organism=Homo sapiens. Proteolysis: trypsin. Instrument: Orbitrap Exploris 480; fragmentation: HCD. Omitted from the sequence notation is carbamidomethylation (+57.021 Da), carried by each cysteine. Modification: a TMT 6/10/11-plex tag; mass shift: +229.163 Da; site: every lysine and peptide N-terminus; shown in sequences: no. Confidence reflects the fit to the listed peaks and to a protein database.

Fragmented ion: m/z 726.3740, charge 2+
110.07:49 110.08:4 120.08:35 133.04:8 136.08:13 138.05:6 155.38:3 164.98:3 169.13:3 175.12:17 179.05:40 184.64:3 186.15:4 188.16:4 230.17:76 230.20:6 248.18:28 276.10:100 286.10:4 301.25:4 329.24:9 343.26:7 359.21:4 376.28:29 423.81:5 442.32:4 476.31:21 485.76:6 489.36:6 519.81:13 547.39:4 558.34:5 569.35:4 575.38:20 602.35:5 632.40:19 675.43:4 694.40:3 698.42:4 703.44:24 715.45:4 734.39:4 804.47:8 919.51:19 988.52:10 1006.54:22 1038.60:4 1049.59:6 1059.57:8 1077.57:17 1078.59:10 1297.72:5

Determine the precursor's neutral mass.
In daltons, 1450.733, from (m/z − 1.00728) × 2.

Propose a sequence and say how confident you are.
VFVGATDSAVPC
Confidence in the match: 0.99

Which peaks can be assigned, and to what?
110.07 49 ?
110.08 4 ?
120.08 35 immonium F
133.04 8 immonium C(cam)
136.08 13 ?
138.05 6 ?
155.38 3 ?
164.98 3 ?
169.13 3 ?
175.12 17 ?
179.05 40 y1
184.64 3 ?
186.15 4 ?
188.16 4 ?
230.17 76 tag ion
230.20 6 ?
248.18 28 ?
276.10 100 y2
286.10 4 ?
301.25 4 a1
329.24 9 b1
343.26 7 ?
359.21 4 ?
376.28 29 ?
423.81 5 ?
442.32 4 ?
476.31 21 b2
485.76 6 ?
489.36 6 ?
519.81 13 ?
547.39 4 a3
558.34 5 ?
569.35 4 ?
575.38 20 b3
602.35 5 ?
632.40 19 b4
675.43 4 a5
694.40 3 ?
698.42 4 ?
703.44 24 b5
715.45 4 ?
734.39 4 ?
804.47 8 ?
919.51 19 b7
988.52 10 b8-H2O
1006.54 22 b8
1038.60 4 ?
1049.59 6 a9
1059.57 8 b9-H2O
1077.57 17 b9
1078.59 10 ?
1297.72 5 ?

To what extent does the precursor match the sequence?
Taking 726.3737 as the calculated m/z, the error equals +0.4 ppm.

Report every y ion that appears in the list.
y1 and y2.

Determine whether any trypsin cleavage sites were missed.
No missed sites.

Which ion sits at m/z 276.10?
The peak at m/z 276.10 comes from y2, that is, the last 2 residues (PC), charge 1+.